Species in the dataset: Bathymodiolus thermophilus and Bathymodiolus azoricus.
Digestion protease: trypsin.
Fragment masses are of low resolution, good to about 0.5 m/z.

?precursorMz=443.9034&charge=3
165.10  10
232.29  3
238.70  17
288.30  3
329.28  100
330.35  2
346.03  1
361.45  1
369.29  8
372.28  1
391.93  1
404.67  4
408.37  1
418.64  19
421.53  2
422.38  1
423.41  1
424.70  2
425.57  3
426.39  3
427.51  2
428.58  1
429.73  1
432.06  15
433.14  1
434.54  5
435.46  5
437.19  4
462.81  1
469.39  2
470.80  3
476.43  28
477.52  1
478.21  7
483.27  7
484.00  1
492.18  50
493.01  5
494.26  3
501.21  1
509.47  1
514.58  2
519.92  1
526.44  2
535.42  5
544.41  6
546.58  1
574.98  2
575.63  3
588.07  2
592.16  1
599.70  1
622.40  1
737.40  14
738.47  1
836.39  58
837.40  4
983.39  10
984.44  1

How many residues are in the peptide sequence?
It contains 11 residues.

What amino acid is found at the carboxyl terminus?
Arginine, i.e. R.

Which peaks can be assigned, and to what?
y3++ (165.10) | y2 (232.29) | y4++ (238.70) | y5++ (288.30) | y3 (329.28) | b6-H2O++ (369.29) | y8++ (470.80) | y4 (476.43) | y4 M+1 (477.52) | y9-H2O++ (535.42) | y9++ (544.41) | y5 (575.63) | b6-H2O (737.40) | b6-H2O M+1 (738.47)

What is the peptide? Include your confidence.
* EIFHIDVFPGR, very high

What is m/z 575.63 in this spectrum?
m/z 575.63 = y5; the last 5 residues (VFPGR), charge 1+.

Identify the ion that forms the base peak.
m/z 329.28: y3, the last 3 residues (PGR), charge 1+.

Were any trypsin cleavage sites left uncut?
Missed sites: 0.

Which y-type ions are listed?
y2, y3, y4, y5, y8 and y9.